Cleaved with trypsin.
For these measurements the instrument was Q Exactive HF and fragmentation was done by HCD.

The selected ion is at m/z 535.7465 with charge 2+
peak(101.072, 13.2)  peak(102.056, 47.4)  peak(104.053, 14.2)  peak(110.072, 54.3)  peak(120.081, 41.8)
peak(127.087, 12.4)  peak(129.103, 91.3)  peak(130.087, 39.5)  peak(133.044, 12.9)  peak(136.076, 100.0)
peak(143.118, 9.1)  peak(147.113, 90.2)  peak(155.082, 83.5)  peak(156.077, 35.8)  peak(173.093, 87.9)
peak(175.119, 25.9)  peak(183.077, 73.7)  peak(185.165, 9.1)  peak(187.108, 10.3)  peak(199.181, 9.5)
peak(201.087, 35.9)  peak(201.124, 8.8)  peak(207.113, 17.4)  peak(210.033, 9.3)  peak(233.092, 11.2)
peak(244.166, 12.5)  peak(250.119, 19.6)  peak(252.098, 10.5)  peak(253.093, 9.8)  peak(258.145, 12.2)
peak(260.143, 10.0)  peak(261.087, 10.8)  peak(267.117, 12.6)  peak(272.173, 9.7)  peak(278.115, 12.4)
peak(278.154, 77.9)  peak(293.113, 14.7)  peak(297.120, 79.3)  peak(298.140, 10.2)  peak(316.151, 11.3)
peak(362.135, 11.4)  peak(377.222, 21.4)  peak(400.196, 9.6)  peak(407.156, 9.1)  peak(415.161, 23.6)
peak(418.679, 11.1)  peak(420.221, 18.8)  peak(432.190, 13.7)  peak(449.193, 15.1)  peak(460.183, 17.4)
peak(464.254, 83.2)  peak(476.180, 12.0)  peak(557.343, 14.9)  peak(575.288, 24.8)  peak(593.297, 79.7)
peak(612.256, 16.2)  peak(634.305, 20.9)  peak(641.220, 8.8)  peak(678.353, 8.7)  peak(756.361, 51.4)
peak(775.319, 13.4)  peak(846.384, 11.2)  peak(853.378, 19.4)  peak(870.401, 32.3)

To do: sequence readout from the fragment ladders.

The 2+ precursor at m/z 535.7465 corresponds to a neutral mass of 1069.478 Da.

The y ladder begins at 19.018 (water plus a proton) and is read from the C-terminus:
y1 147.113: +128.095 = K
y2 278.154: +131.041 = M
y3 377.222: +99.068 = V
y4 464.254: +87.032 = S
y5 593.297: +129.043 = E
y6 756.361: +163.064 = Y
y7 870.401: +114.040 = N
Last y ion to whole peptide (MH+): 200.08 = a gap that may be A + E (this step gives no order)

Putting the steps together: {200.08}NYESVMK. This is not a full sequence.

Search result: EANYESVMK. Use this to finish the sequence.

The gap of 200.08 is EA, calculated 200.080.
Peptide mass: 1069.475 Da (calculated).

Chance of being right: 99%
Fragment ions: 147.113 [y1 +K], 278.154 [y2 +M], 377.222 [y3 +V], 464.254 [y4 +S], 593.297 [y5 +E], 756.361 [y6 +Y], 870.401 [y7 +N], 201.087 [b2 +EA], 129.103 [y1-18], 130.087 [y1-17], 260.143 [y2-18], 575.288 [y5-18], 853.378 [y7-17], 183.077 [b2-18], 297.120 [b3-18], 460.183 [b4-18], 775.319 [b7-18], 102.056 [a1], 173.093 [a2], 187.108 [int SV], 250.119 [int NY-28], 278.115 [int NY], 293.113 [int YE], 298.140 [int ESV-18], 316.151 [int ESV], 407.156 [int NYE], 104.053 [M immonium], 136.076 [Y immonium]